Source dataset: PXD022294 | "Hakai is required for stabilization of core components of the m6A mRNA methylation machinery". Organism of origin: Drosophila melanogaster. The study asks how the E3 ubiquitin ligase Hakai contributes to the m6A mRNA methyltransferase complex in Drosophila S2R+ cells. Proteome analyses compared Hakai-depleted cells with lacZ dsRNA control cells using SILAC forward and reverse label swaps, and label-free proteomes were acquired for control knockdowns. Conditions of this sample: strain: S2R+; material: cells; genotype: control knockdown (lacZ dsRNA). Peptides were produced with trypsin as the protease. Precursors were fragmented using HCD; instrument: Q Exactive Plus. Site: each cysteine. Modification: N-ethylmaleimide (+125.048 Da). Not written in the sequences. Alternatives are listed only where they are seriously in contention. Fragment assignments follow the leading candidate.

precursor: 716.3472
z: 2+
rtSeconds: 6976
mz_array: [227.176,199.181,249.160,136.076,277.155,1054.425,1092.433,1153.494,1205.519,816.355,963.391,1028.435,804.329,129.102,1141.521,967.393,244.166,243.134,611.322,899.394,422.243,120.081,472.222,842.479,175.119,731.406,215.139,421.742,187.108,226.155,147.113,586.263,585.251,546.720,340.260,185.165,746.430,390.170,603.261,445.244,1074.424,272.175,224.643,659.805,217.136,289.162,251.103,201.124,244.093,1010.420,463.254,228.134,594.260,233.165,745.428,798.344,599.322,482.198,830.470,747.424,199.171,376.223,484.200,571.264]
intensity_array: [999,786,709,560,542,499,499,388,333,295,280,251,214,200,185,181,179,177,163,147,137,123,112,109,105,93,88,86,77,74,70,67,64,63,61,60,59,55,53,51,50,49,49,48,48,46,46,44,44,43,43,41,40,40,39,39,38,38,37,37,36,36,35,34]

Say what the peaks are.
147.11 (y1 +K), 244.17 (y2 +P), 472.22 (y3 +C), 586.26 (y4 +N), 816.36 (y6 +TE), 963.39 (y7 +M(+15.99)), 482.20 (y7^2+), 1092.43 (y8 +E), 546.72 (y8^2+), 1205.52 (y9 +I), 603.26 (y9^2+), 659.81 (y10^2+ +L), 227.18 (b2 +LL), 340.26 (b3 +I), 129.10 (y1-H2O), 226.16 (y2-H2O), 798.34 (y6-H2O), 899.39 (y7-CH4SO), 1028.44 (y8-CH4SO), 1074.42 (y8-H2O), 1141.52 (y9-CH4SO), 571.26 (y9-CH4SO^2+), 594.26 (y9-H2O^2+), 199.18 (a2), 390.17 (int. IEM(+15.99))

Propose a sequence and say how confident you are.
LLIEM(+15.99)TENCPK
How sure: 0.99
Another precursor seems to contribute: YLVSYSCAENR [z=2] - 175.12 (y1), 277.16 (b2), 289.16 (y2), 376.22 (b3), 463.25 (b4), 804.33 (y6), 967.39 (y7), 1054.43 (y8), 1153.49 (y9)